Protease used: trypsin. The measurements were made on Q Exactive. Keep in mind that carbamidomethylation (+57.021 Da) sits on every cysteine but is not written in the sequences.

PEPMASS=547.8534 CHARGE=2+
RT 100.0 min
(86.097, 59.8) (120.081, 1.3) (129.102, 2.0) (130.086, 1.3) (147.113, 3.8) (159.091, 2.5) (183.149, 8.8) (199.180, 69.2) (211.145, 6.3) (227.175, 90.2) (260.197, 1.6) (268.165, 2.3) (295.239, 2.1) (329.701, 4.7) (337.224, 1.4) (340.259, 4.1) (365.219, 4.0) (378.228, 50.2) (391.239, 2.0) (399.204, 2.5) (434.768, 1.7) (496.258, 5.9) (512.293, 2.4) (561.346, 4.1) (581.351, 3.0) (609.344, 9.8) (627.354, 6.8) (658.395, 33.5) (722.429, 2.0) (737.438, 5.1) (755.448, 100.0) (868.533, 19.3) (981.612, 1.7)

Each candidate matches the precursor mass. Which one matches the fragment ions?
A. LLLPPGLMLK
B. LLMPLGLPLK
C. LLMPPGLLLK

Answer: A

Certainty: 99%
Ion assignments:
y1 +K 147.11
y2 +L 260.20
y3 +M 391.24
y5 +GL 561.35
y6 +P 658.40
y6 2+ 329.70
y7 +P 755.45
y7 2+ 378.23
y8 +L 868.53
y8 2+ 434.77
y9 +L 981.61
b2 +LL 227.18
b3 +L 340.26
y1-H2O 129.10
y1-NH3 130.09
a2 199.18
int. LP-CO 183.15
int. LP 211.15
int. PGL 268.17
int. LPPG 365.22
int. PGLM 399.20
int. PPGLM 496.26
int. PGLML 512.29
int. PPGLML 609.34
Imm-L/I 86.10